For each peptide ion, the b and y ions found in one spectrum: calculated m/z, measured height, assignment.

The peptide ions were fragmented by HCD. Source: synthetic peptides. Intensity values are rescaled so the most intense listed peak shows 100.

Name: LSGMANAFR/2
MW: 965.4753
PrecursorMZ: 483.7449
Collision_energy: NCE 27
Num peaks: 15
175.119 7 y1
201.123 35 b2
258.145 14 b3
289.656 1 y5²⁺
322.187 6 y2
355.176 2 y6²⁺
383.687 2 y7²⁺
389.185 1 b4
393.224 6 y3
427.203 5 y8²⁺
507.267 19 y4
578.305 49 y5
709.345 13 y6
766.366 100 y7
853.398 80 y8

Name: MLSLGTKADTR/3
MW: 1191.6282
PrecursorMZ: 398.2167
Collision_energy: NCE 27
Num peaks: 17
175.119 4 y1
245.132 10 b2
276.167 100 y2
295.666 4 y5²⁺
332.164 2 b3
346.190 3 y6²⁺
374.701 21 y7²⁺
391.194 4 y3
431.243 18 y8²⁺
462.231 15 y4
474.759 82 y9²⁺
531.301 47 y10²⁺
590.326 9 y5
691.373 6 y6
748.395 28 y7
861.479 3 y8
948.511 1 y9

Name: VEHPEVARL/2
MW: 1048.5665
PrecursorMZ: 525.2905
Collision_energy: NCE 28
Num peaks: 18
132.102 1 y1
229.118 3 b2
288.203 1 y2
342.706 8 y6²⁺
359.240 1 y3
366.177 44 b3
411.235 66 y7²⁺
458.309 3 y4
459.743 1 b8²⁺
463.230 1 b4
475.756 7 y8²⁺
587.351 4 y5
592.273 1 b5
684.404 100 y6
691.341 1 b6
762.378 1 b7
821.463 9 y7
950.505 1 y8

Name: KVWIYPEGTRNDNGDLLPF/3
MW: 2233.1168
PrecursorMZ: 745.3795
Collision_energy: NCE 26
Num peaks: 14
166.086 1 y1
228.171 1 b2
263.139 100 y2
264.171 1 b4²⁺
376.223 2 y3
414.250 1 b3
527.334 2 b4
690.397 3 b5
730.370 1 b12²⁺
787.392 1 b13²⁺
873.416 11 b15²⁺
929.958 23 b16²⁺
973.514 5 b8
986.500 70 b17²⁺

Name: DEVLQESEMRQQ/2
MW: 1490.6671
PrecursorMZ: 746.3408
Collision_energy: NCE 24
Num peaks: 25
147.076 16 y1
245.077 62 b2
275.135 10 y2
344.145 100 b3
431.236 27 y3
457.229 31 b4
518.230 6 y8²⁺
562.277 28 y4
574.772 24 y9²⁺
585.288 10 b5
609.277 3 b10²⁺
624.306 11 y10²⁺
673.306 6 b11²⁺
691.319 17 y5
714.330 17 b6
778.351 54 y6
801.362 3 b7
907.394 67 y7
930.405 4 b8
1035.452 64 y8
1061.446 4 b9
1148.536 33 y9
1217.547 15 b10
1247.605 4 y10
1345.605 6 b11

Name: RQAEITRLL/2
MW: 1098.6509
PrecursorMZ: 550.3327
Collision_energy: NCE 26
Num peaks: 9
132.102 28 y1
245.186 23 y2
428.243 100 b7²⁺
484.785 72 b8²⁺
485.247 28 b4
598.331 32 b5
615.419 41 y5
815.499 28 y7
943.557 94 y8

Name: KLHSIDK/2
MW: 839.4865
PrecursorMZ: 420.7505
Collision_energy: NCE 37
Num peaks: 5
147.113 3 y1
242.186 5 b2
599.315 100 y5
694.388 2 b6
712.399 24 y6

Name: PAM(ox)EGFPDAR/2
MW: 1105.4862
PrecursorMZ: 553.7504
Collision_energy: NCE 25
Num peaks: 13
169.097 26 b2
175.119 12 y1
246.156 100 y2
316.133 24 b3
445.175 16 b4
458.236 38 y4
469.705 33 y8²⁺
605.304 12 y5
662.326 44 y6
791.368 32 y7
861.345 45 b8
938.404 33 y8
1009.441 16 y9

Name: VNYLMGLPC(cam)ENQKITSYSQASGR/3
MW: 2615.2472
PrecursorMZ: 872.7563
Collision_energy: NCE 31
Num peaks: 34
175.119 1 y1
214.119 43 b2
232.140 2 y2
319.172 4 y3
377.182 40 b3
390.210 4 y4
490.266 6 b4
518.268 3 y5
599.315 1 y11²⁺
605.300 10 y6
621.307 1 b5
678.328 2 b6
720.365 2 y13²⁺
768.363 7 y7
774.371 2 b13²⁺
784.887 2 y14²⁺
791.412 2 b7
855.396 14 y8
864.902 5 y15²⁺
913.429 100 y16²⁺
956.443 33 y9
969.971 8 y17²⁺
998.481 31 y18²⁺
1064.001 38 y19²⁺
1069.527 18 y10
1120.544 12 y20²⁺
1197.622 9 y11
1202.075 6 y21²⁺
1221.575 1 b22²⁺
1325.681 5 y12
1439.724 5 y13
1568.766 2 y14
1728.797 1 y15
1825.850 4 y16

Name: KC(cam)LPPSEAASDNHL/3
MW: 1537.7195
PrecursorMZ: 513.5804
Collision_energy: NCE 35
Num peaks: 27
132.102 27 y1
250.138 5 b4²⁺
269.161 50 y2
289.133 6 b2
293.135 3 y5²⁺
298.665 7 b5²⁺
328.654 5 y6²⁺
342.181 3 b6²⁺
383.204 37 y3
402.217 93 b3
406.702 8 b7²⁺
442.221 9 b8²⁺
477.739 2 b9²⁺
498.231 27 y4
499.270 58 b4
520.736 4 y10²⁺
569.262 15 y11²⁺
585.263 100 y5
596.323 4 b5
656.300 66 y6
683.354 24 b6
727.337 43 y7
812.397 45 b7
856.380 6 y8
883.434 11 b8
943.412 7 y9
1040.464 2 y10

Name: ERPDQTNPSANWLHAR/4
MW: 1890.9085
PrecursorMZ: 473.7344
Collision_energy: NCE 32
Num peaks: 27
175.119 14 y1
192.111 4 y3²⁺
246.156 16 y2
248.653 2 y4²⁺
286.151 13 b2
313.648 4 b5²⁺
341.693 2 y5²⁺
351.186 30 y9³⁺
364.172 6 b6²⁺
383.215 50 y3
398.714 7 y6²⁺
421.194 2 b7²⁺
434.233 13 y7²⁺
477.749 29 y8²⁺
496.299 30 y4
498.231 38 b4
526.275 100 y9²⁺
583.297 4 y10²⁺
626.289 40 b5
633.821 1 y11²⁺
682.378 18 y5
727.337 16 b6
796.421 18 y6
841.380 14 b7
867.458 23 y7
954.490 32 y8
1051.543 3 y9

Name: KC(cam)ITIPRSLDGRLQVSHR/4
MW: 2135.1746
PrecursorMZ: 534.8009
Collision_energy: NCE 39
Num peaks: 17
175.119 87 y1
289.133 3 b2
312.178 4 y2
399.210 6 y3
476.775 100 y8²⁺
498.278 5 y4
503.265 4 b4
507.618 8 y13³⁺
534.289 28 y9²⁺
535.313 27 b9²⁺
545.313 5 y14³⁺
578.996 15 y15³⁺
616.690 43 y16³⁺
626.337 5 y5
634.347 6 y11²⁺
670.034 81 y17³⁺
739.421 7 y6

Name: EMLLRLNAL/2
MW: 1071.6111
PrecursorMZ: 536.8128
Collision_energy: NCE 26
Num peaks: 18
132.102 41 y1
203.139 37 y2
261.090 34 b2
317.182 5 y3
374.174 10 b3
406.771 7 y7²⁺
430.266 4 y4
435.747 3 b7²⁺
471.265 13 b8²⁺
472.292 2 y8²⁺
586.367 50 y5
643.360 7 b5
699.451 66 y6
756.444 6 b6
812.535 100 y7
870.487 20 b7
941.524 23 b8
943.576 4 y8